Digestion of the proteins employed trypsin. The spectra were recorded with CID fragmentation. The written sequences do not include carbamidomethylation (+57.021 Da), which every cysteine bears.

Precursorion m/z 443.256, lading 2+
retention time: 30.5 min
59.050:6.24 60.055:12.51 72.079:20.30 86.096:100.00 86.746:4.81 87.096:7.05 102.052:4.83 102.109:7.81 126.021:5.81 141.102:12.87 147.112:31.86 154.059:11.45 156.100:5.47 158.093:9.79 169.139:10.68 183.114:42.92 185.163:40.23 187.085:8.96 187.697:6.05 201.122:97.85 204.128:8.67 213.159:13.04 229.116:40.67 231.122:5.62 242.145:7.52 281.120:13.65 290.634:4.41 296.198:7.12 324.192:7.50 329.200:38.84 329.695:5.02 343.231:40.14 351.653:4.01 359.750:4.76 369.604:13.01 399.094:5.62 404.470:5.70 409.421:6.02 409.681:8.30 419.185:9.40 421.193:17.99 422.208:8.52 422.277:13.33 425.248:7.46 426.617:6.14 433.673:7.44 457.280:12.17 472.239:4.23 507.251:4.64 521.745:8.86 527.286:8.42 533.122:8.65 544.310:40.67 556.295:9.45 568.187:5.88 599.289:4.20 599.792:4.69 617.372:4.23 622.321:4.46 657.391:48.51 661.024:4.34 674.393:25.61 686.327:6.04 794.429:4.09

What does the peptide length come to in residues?
Its length is 8 residues.

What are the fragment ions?
y1 +K	147.112
y3 +PV	343.231
y4 +N	457.280
y5 +S	544.310
y6 +I	657.391
y6^2	329.200
b2 +EV	229.116
y5-NH3	527.286
b3-H2O	324.192
b6-H2O	622.321
a2	201.122
int. VI-CO	185.163
int. VI	213.159
imm. V	72.079
imm. L/I	86.096

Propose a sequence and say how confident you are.
  EVISNPVK (firm, 98%)

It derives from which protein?
Electron transfer flavoprotein alpha subunit (etfA1, I3R858), residues 312 to 319.

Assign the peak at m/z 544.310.
m/z 544.310 represents y5, namely the last 5 residues (SNPVK), charge 1+.